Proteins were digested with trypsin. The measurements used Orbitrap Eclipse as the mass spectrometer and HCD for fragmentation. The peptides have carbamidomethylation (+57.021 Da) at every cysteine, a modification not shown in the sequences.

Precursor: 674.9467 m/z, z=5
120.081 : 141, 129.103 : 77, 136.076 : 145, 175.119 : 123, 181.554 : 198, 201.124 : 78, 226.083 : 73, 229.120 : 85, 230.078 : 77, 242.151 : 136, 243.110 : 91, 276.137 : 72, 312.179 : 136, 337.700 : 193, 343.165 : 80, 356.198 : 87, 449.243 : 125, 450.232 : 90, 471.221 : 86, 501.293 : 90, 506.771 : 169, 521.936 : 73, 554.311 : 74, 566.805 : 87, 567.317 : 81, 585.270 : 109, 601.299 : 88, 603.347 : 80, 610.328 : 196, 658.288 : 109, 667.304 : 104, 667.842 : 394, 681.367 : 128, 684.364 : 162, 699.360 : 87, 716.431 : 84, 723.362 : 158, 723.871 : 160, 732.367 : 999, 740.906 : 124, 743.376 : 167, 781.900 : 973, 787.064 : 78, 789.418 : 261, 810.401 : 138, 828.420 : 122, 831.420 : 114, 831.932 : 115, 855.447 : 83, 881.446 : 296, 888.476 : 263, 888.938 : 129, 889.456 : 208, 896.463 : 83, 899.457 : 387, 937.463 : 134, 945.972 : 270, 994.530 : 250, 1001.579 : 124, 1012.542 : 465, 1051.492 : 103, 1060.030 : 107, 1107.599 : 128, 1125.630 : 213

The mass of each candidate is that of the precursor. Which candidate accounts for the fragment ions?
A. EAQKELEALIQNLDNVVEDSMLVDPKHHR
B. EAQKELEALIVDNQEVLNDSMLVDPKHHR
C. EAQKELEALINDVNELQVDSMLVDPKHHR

EAQKELEALIQNLDNVVEDSMLVDPKHHR (A). Matched b and y ions: 27 for A, 20 for B and 20 for C.

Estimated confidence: 99%
Identified fragments:
- y(12)++, 732.367
- y(13)++, 781.900
- b(9), 1012.542
- y(11)++, 667.842
- b(8), 899.457
- b(8)-H2O, 881.446
- y(16)++, 945.972
- y(7), 888.476
- y(6), 789.418
- b(9)-H2O, 994.530
- b(10), 1125.630
- y(10)++, 610.328
- y(5)++, 337.700
- b(9)++, 506.771
- b(12)++, 684.364
- y(12)-H2O++, 723.362
- b(7)-H2O, 810.401
- int IQ, 242.151
- y(2), 312.179
- y(16)-NH3++, 937.463
- b(10)-H2O, 1107.599
- b(6)-H2O, 681.367
- y(3), 449.243
- b(13)++, 740.906
- y(8), 1001.579
- y(1), 175.119
- b(7), 828.420
- y(14)++, 831.420
- int QN, 243.110
- b(8)++, 450.232
- y(8)++, 501.293
- int IQN, 356.198
- y(9)++, 566.805
- b(6), 699.360
- b(4)++, 229.120
- b(15)++, 855.447
- b(16)-NH3++, 896.463
- int NLD, 343.165
- y(20)+++, 787.064
- int DN, 230.078
- b(10)-H2O++, 554.311